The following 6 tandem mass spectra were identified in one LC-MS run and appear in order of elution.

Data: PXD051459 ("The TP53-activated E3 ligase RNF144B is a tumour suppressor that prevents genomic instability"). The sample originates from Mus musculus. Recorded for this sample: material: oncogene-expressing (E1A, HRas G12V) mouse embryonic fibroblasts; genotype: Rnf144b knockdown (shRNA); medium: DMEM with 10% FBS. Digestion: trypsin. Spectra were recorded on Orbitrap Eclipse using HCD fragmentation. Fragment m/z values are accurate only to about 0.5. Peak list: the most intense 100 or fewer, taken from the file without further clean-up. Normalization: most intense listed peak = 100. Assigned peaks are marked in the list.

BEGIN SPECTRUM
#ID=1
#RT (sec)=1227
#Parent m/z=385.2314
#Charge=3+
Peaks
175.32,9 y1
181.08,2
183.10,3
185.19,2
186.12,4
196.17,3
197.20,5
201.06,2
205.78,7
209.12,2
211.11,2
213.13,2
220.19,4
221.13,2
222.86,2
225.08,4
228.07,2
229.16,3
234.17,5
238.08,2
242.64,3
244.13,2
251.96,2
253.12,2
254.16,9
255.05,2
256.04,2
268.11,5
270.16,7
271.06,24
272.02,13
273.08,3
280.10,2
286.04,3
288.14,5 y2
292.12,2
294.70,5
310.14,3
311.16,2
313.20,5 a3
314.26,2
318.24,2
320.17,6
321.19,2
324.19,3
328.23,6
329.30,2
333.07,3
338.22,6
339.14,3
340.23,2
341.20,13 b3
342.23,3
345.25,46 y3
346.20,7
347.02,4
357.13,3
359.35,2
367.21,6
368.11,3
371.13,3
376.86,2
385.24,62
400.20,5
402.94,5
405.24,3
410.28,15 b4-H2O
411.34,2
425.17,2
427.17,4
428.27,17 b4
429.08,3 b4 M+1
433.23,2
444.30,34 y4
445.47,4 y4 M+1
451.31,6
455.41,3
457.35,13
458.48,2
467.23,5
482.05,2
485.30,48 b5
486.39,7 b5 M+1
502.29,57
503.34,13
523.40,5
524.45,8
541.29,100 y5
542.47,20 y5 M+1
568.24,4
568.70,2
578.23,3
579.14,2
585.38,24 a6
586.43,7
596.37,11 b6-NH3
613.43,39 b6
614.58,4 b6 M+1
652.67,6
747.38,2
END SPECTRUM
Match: RLASGQPVGLR (secure, 99%)

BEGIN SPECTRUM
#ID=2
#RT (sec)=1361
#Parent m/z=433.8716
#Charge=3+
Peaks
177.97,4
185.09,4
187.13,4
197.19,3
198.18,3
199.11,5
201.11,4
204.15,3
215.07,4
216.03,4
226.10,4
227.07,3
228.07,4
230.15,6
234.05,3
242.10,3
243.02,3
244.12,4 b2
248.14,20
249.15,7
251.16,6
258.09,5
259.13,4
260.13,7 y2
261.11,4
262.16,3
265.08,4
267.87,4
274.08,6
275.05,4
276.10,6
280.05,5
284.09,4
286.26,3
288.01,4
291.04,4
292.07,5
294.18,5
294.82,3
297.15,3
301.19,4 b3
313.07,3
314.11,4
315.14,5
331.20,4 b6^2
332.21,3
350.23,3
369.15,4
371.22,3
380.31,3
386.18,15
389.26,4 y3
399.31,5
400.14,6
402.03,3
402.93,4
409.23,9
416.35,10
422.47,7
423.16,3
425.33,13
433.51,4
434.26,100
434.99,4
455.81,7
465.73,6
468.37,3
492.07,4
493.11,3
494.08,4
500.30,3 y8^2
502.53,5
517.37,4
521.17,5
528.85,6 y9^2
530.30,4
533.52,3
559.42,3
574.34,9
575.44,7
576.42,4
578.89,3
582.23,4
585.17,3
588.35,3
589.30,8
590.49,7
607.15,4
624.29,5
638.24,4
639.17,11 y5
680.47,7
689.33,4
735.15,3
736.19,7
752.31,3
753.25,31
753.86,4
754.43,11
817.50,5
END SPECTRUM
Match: NEGAEC[Carbamidomethyl]HLELK (probable, 90%)

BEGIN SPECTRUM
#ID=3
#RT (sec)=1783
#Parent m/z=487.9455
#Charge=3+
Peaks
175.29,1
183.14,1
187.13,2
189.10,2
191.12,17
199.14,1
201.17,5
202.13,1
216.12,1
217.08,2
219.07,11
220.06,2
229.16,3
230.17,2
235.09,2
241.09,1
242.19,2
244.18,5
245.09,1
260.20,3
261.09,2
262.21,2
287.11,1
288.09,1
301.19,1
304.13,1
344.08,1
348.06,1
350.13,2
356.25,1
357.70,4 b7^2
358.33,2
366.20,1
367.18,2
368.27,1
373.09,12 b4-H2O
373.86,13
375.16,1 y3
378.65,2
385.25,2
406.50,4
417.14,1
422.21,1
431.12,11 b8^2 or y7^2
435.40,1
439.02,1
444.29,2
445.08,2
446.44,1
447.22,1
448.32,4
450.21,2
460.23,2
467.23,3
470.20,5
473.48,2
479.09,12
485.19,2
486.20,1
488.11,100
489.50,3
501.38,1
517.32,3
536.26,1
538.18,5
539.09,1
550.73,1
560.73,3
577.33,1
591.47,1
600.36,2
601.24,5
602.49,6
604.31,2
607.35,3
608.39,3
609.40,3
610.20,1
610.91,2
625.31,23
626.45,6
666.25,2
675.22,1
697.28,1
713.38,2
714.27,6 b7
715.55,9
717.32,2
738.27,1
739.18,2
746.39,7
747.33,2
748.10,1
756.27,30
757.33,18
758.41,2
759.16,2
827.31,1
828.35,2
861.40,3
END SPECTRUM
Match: SSTDPIIFLLLDK (probable, 90%)

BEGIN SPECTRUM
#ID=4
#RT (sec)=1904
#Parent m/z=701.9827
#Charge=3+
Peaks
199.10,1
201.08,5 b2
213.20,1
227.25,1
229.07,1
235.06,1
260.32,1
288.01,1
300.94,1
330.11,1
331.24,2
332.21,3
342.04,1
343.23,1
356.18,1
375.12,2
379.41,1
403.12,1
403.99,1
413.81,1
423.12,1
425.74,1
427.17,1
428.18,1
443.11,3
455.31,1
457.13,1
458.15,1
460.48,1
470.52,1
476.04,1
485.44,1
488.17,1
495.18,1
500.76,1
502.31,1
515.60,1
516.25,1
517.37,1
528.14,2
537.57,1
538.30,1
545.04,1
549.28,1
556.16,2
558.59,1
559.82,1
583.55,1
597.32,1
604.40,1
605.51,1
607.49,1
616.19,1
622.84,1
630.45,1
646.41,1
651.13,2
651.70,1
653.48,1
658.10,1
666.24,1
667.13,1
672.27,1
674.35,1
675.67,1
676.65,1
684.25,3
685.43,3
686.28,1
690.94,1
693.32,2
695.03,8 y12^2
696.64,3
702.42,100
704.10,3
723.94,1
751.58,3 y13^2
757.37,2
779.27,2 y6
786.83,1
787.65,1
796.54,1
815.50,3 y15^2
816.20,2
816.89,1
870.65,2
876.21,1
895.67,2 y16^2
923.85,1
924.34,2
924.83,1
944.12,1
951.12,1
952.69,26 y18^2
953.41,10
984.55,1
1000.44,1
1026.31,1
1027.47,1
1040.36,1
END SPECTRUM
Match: TVGGC[Carbamidomethyl]GALPHGASC[Carbamidomethyl]PYSQER (secure, 99%)

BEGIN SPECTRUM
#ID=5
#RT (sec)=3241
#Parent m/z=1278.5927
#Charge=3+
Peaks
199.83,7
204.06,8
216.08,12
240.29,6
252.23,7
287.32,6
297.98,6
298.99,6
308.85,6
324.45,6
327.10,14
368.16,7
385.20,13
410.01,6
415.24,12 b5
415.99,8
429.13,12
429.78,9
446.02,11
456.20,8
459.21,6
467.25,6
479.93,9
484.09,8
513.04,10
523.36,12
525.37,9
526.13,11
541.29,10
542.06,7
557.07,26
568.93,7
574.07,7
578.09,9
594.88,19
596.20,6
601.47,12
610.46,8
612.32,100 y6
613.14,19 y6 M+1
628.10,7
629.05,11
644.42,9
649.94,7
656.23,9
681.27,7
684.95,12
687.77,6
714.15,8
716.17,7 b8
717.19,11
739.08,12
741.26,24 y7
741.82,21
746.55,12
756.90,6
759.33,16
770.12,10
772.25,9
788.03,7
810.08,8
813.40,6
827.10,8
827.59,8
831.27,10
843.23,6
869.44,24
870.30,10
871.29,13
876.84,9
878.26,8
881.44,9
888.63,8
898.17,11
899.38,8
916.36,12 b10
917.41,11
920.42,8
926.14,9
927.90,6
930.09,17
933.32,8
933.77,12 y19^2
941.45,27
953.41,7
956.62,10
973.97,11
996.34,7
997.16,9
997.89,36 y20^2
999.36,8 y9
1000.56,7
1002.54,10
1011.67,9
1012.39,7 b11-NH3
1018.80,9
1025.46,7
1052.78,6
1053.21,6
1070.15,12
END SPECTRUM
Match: AAQSGEGDEALAPTQTLAEKPTEGPEAGGAEEEPPGGER (probable, 90%)

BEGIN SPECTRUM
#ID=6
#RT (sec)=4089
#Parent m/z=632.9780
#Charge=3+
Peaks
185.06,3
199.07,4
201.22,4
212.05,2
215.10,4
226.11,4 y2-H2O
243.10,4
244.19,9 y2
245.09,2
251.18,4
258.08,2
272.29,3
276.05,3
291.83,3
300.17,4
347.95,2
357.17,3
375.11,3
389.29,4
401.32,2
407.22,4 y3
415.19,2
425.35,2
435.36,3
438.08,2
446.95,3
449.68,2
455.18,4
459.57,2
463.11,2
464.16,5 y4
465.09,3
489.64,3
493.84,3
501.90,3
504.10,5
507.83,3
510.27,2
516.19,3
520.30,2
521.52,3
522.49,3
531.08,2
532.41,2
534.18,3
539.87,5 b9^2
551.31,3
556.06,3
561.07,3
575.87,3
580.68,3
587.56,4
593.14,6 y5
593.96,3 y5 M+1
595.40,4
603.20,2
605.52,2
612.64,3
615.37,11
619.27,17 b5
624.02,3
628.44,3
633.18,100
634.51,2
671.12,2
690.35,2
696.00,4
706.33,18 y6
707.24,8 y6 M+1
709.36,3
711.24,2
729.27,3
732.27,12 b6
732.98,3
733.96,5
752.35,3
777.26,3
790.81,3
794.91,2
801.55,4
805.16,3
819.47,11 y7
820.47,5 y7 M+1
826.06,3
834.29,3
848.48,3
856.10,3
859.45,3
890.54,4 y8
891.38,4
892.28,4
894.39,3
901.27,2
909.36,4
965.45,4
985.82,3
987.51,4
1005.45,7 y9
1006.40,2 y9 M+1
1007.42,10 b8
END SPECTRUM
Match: RMTTELC[Carbamidomethyl]DAILEGYPK (secure, 99%)